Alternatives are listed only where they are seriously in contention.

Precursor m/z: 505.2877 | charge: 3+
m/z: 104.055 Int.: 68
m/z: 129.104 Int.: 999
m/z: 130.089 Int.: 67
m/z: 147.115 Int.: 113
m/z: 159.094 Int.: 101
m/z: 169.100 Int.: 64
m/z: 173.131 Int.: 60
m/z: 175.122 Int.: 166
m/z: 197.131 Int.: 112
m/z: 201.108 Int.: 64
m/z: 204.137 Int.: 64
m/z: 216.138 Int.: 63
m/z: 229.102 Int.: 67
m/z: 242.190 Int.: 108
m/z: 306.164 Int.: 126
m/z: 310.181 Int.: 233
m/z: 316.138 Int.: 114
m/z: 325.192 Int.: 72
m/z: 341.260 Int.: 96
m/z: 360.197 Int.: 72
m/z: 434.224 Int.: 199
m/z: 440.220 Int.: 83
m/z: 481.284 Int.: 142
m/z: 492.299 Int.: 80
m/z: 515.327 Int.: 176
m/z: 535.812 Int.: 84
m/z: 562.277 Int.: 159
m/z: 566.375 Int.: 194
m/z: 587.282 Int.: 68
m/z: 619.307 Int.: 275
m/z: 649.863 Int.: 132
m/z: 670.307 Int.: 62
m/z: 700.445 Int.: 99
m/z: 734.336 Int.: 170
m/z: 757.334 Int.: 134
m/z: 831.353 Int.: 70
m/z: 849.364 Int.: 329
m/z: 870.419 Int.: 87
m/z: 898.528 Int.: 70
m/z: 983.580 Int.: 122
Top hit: KSPMSPWGKPTLGK - secure
Mods: none
Molecular formula: C69H112N18O18S
Mass error: +19.1 ppm
Explained intensity: 39%
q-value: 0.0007
Organism: Brochothrix thermosphacta
Order not fixed by the main ion series: K1-S2, P3-M4, P6-W7, G8-K9, P10-L12
Peak assignments: 104.055 is imm M, 129.104 is y1-H2O, 130.089 is y1-NH3, 147.115 is y1, 159.094 is imm W, 204.137 is y2, 216.138 is b2, 492.299 is y9^2, 515.327 is y5, 535.812 is y10^2, 649.863 is y12^2, 700.445 is y7, 983.580 is y9
Probably mixed in: LKVPAGVDDGQQMR (3+), giving 175.122 is y1, 242.190 is b2, 306.164 is y2, 341.260 is b3, 434.224 is y3, 566.375 is b6, 619.307 is y5, 734.336 is y6, 849.364 is y7

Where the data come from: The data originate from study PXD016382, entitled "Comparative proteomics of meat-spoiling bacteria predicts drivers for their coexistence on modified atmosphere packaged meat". Sample conditions: material: bacterial cells; medium: meat simulation medium; time: exponential growth phase. The protein sample was treated with trypsin for digestion. The instrument in this experiment was Q Exactive HF-X; ions were fragmented by HCD.